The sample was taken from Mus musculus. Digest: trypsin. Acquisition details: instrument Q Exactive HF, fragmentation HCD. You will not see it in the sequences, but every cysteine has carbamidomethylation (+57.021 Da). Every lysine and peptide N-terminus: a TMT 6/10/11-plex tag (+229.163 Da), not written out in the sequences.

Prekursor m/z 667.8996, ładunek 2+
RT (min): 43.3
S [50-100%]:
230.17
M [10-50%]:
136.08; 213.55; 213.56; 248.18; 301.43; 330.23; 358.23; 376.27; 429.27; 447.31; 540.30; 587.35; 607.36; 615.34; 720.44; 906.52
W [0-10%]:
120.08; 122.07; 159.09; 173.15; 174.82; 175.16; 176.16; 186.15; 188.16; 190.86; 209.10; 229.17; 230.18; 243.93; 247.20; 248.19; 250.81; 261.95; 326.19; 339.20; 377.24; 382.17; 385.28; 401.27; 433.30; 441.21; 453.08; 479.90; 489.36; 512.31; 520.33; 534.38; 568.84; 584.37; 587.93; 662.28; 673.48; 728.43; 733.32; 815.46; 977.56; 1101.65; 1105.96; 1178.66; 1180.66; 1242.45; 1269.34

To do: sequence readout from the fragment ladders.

Converting the precursor at m/z 667.8996 (2+) to neutral mass gives 1333.785 Da.

y series from the C-terminal end, starting value H2O + H+ (19.018):
y1 376.27: +357.25 = K(+229.16)
y2 433.30: +57.03 = G
y3 520.33: +87.03 = S
y4 607.36: +87.03 = S
y5 720.44: +113.08 = L/I
y6 906.52: +186.08 = W
y7 977.56: +71.04 = A
Step from the final y ion to the whole peptide (MH+): 357.23 = Q with the terminal +229.16

b ladder from the N-terminus, baseline proton = 1.007:
b1 358.23: +357.22 = Q with the terminal +229.16
b2 429.27: +71.04 = A
b3 615.34: +186.07 = W
b4 728.43: +113.09 = L/I
b5 815.46: +87.03 = S
Gap between the last b ion and the whole peptide (MH+, less water): 501.32 = a gap, left open

The matching peptide is QAWISSGK; 1333.776 Da is its calculated mass. Caveat: nothing in these steps tells L from I.

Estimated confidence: firm, 99%
Peak labels: y1 (376.27), y2 (433.30), y3 (520.33), y4 (607.36), y5 (720.44), y6 (906.52), y7 (977.56), b1 (358.23), b2 (429.27), b3 (615.34), b4 (728.43), b5 (815.46), a1 (330.23), a2 (401.27), a3 (587.35), W immonium (159.09), cleaved tag (230.17)